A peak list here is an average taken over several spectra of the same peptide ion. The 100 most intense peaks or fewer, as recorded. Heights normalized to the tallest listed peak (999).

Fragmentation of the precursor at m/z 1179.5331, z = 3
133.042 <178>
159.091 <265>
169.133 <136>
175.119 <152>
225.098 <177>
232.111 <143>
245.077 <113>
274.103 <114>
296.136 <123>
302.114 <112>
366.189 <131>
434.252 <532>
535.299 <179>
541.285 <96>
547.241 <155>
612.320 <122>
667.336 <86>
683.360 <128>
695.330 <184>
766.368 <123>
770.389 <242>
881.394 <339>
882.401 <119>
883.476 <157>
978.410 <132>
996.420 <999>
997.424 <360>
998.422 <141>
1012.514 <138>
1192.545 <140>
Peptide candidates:
#1 [iTRAQ8plex]-ETC[Carbamidomethyl]ADDPVSGEC[Carbamidomethyl]VAAWDEVEELSAAASHAR (prob. 90%)
PTMs: an iTRAQ 8-plex tag on the N-terminus, carbamidomethylation on C3 and carbamidomethylation on C12; Chemical formula: C139[13C]7H226N41[15N]O56S2; Monoisotopic mass: 3535.5774 Da; Share of listed intensity explained: 93%; Source protein: Calvin cycle protein CP12-1, chloroplastic (CP12-1, O22914); Taxon: Arabidopsis thaliana
Assigned peaks:
133.042 Imm-C(cam)
159.091 Imm-W
175.119 y1
225.098 SH internal
245.077 DE internal
274.103 SGE internal
296.136 ASH internal
302.114 WD internal
366.189 y3-NH3
434.252 b1
535.299 b2
541.285 y5
612.320 y6
667.336 a3
683.360 y7
695.330 b3
766.368 b4
770.389 y8
881.394 b5
882.401 b5 M+1
883.476 y9
978.410 b6-H2O
996.420 b6
997.424 b6 M+1
998.422 b6 M+2
1012.514 y10
1192.545 b8

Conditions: The sample material stems from Arabidopsis thaliana. Fragmentation was carried out by HCD.